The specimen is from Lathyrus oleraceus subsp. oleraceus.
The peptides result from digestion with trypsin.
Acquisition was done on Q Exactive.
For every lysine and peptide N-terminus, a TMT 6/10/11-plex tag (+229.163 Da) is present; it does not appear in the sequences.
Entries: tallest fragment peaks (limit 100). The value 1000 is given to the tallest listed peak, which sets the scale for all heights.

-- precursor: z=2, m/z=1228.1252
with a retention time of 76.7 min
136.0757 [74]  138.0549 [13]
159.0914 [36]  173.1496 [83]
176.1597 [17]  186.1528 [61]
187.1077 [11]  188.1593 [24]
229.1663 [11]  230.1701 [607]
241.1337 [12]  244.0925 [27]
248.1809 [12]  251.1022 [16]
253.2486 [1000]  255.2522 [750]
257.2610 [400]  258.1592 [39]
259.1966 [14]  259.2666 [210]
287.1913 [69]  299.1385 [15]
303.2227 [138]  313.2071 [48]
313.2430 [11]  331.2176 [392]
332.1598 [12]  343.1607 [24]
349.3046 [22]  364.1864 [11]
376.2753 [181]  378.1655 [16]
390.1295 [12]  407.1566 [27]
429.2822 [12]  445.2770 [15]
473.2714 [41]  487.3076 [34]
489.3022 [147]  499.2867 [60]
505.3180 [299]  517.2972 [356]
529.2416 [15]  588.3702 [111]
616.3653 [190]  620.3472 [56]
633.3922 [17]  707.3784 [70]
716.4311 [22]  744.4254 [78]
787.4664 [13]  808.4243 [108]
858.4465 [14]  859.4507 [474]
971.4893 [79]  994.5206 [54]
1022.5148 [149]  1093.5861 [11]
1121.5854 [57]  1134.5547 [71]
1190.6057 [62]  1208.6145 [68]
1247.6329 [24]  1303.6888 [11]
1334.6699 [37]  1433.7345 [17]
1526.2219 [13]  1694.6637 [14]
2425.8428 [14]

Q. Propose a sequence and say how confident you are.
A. TWVQDYVSLYYTSDEK (prob. 0.99)

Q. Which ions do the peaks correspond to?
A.
| m/z | ion |
|---|---|
| 136.0757 | imm Y |
| 159.0914 | imm W |
| 187.1077 | int VS |
| 230.1701 | intact tag |
| 244.0925 | int QD |
| 303.2227 | a1 |
| 331.2176 | b1 |
| 343.1607 | int VQD |
| 364.1864 | int SLY |
| 376.2753 | y1 |
| 378.1655 | int DYV |
| 407.1566 | int QDY |
| 487.3076 | y2-H2O |
| 489.3022 | a2 |
| 499.2867 | b2-H2O |
| 505.3180 | y2 |
| 517.2972 | b2 |
| 529.2416 | int WVQD |
| 588.3702 | a3 |
| 616.3653 | b3 |
| 620.3472 | y3 |
| 707.3784 | y4 |
| 716.4311 | a4 |
| 744.4254 | b4 |
| 808.4243 | y5 |
| 859.4507 | b5 |
| 971.4893 | y6 |
| 994.5206 | a6 |
| 1022.5148 | b6 |
| 1093.5861 | a7 |
| 1121.5854 | b7 |
| 1134.5547 | y7 |
| 1190.6057 | b8-H2O |
| 1208.6145 | b8 |
| 1247.6329 | y8 |
| 1303.6888 | b9-H2O |
| 1334.6699 | y9 |
| 1433.7345 | y10 |